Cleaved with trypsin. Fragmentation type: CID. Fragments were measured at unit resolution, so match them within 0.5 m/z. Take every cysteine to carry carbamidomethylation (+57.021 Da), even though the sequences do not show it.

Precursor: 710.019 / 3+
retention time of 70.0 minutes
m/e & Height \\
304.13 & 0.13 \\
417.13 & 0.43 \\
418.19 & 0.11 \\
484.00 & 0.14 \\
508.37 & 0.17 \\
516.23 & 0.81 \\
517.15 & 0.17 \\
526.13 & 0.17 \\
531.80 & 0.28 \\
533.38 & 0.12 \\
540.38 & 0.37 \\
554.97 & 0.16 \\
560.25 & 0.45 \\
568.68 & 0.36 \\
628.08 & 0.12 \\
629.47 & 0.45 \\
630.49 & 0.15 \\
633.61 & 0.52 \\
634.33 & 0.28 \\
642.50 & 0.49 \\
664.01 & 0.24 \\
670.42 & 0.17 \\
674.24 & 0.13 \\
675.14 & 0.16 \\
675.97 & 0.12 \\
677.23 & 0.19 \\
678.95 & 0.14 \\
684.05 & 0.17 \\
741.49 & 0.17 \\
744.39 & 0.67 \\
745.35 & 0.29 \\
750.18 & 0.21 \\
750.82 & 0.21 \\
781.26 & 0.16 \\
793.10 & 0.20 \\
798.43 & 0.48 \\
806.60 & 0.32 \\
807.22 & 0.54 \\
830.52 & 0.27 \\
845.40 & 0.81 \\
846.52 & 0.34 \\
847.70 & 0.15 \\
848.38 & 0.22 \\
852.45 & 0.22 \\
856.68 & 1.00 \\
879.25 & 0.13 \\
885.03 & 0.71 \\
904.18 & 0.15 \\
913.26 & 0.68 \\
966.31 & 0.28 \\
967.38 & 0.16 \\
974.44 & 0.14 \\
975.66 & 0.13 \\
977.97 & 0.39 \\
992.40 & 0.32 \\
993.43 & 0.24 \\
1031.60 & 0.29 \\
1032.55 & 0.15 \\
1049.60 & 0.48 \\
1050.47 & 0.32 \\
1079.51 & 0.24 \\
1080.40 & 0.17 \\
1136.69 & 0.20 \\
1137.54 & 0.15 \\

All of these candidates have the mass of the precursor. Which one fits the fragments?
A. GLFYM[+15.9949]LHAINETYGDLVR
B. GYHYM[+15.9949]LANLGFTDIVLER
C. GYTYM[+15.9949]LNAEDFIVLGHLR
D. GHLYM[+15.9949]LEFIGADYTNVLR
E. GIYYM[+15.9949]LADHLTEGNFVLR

Best fit: B
The matched b and y ions number 6 for A, 23 for B, 4 for C, 2 for D and 4 for E.

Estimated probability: 99%
Peak identities: y2 = 304.13, y3 = 417.13, y3 iso1 = 418.19, y4 = 516.23, y4 iso1 = 517.15, b9++ = 540.38, b10++ = 568.68, y5 = 629.47, y5 iso1 = 630.49, b11++ = 642.50, y12++ = 674.24, b13-H2O++ = 741.49, y6 = 744.39, y6 iso1 = 745.35, b13++ = 750.18, b6 = 781.26, b14++ = 807.22, y7 = 845.40, y7 iso1 = 846.52, b15++ = 856.68, b16++ = 913.26, b8 = 966.31, b8 iso1 = 967.38, y8-H2O = 974.44, b17++ = 977.97, y8 = 992.40, y8 iso1 = 993.43, y9 = 1049.60, y9 iso1 = 1050.47, b9 = 1079.51, b9 iso1 = 1080.40